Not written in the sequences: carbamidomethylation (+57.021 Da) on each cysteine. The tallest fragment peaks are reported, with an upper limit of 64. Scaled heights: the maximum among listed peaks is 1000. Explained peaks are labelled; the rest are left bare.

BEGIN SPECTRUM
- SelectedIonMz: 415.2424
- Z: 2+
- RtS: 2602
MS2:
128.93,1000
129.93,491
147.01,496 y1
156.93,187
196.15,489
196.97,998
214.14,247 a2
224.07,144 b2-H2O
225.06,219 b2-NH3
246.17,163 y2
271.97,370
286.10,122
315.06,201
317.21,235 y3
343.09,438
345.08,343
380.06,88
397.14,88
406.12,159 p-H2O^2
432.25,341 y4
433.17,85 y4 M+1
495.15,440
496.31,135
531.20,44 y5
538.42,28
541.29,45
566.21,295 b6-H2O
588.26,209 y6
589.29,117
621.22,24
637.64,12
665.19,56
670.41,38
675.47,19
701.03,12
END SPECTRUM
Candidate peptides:
#1 QLGVDAVK (confident, 99%)
Modifications: none
Precursor mass error: -0.3 ppm
Matched intensity: 31%
Bond coverage: 6 of 7
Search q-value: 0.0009
Observed mass: 828.470 Da

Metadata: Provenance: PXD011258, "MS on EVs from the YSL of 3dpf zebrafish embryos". Sample from Danio rerio. Enzymatic digestion was performed using trypsin. Fragmentation by HCD; spectra measured on LTQ Orbitrap. Fragment m/z values are accurate only to about 0.5.